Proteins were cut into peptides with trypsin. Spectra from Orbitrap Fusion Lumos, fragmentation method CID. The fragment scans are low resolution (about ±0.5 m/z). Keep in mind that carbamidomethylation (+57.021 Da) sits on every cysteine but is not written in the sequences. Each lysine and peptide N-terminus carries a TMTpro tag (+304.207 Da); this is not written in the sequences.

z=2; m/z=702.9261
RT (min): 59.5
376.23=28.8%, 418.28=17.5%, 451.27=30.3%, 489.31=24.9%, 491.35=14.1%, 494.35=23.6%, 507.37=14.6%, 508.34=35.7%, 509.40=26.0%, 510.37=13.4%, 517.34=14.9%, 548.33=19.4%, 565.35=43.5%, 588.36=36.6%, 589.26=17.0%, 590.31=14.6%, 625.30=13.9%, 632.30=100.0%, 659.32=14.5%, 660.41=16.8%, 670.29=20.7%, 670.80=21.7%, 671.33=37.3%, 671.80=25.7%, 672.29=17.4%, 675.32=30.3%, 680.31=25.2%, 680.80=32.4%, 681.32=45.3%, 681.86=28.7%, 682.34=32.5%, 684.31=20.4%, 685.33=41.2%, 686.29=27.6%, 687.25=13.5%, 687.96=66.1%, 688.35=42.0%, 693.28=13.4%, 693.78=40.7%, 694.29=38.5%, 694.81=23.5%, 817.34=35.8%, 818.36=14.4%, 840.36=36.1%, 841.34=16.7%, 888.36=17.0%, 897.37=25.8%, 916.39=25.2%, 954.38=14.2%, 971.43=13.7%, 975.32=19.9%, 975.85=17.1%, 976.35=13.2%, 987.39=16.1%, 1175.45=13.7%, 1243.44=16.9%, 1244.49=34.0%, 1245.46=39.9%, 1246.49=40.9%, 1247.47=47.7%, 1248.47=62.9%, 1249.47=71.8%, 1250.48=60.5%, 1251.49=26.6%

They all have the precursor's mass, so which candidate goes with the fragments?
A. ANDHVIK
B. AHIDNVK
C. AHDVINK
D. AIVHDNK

AIVHDNK (D). b and y ions matched in the spectrum: 4 for A, 3 for B, 5 for C and 10 for D.

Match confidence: 0.99
Peak labels:
y1 +K	451.27
y2 +N	565.35
y3 +D	680.31
y4 +H	817.34
y5 +V	916.39
b1 +A	376.23
b2 +I	489.31
b3 +V	588.36
b5 +HD	840.36
b6 +N	954.38
y2-17	548.33
precursor-18^2+	693.78
b3 isotope	589.26
y4 isotope	818.36
b5 isotope	841.34